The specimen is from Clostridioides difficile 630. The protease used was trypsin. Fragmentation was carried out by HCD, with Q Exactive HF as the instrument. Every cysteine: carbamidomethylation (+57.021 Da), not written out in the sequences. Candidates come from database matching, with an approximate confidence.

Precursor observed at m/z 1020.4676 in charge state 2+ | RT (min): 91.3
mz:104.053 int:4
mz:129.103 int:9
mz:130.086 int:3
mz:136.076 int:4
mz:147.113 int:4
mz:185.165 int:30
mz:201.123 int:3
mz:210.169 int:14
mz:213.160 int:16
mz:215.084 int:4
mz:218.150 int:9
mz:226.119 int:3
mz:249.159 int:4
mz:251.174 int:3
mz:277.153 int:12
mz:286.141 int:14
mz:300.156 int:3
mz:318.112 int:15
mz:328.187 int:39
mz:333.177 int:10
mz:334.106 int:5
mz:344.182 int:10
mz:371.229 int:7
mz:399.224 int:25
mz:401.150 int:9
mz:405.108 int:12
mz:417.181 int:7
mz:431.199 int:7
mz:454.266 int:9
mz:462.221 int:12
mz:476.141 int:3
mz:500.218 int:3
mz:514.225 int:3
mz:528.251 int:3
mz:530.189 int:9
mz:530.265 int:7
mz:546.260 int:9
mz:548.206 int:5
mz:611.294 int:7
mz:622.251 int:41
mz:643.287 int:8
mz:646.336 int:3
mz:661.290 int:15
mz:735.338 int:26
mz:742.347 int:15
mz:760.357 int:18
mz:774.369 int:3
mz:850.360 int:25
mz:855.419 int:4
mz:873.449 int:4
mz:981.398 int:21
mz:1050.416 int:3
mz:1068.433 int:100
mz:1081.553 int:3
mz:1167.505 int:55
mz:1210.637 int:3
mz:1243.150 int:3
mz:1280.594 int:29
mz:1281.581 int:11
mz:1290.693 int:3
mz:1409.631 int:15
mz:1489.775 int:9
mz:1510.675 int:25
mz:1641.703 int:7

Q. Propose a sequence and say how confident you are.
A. IVDAMTELVSMDICEDAK
Probability: 0.99

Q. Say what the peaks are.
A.
104.05	immonium M
129.10	y1-H2O
130.09	y1-NH3
147.11	y1
185.17	a2
201.12	y2-NH3
213.16	b2
218.15	y2
286.14	internal VDA
318.11	internal DAM
328.19	b3
333.18	y3
334.11	internal SMD
344.18	internal TEL
371.23	a4
399.22	b4
405.11	internal CED
417.18	internal VDAM
462.22	y4
530.27	b5
622.25	y5
735.34	y6
742.35	b7-H2O
760.36	b7
850.36	y7
981.40	y8
1050.42	y9-H2O
1068.43	y9
1167.51	y10
1280.59	y11
1409.63	y12
1510.68	y13

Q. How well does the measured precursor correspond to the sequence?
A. theoretical_mz=1020.4703; error=-2.7 ppm.

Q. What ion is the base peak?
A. Ion: y9. m/z: 1068.433. Corresponds to the last 9 residues (SMDICEDAK), charge 1+.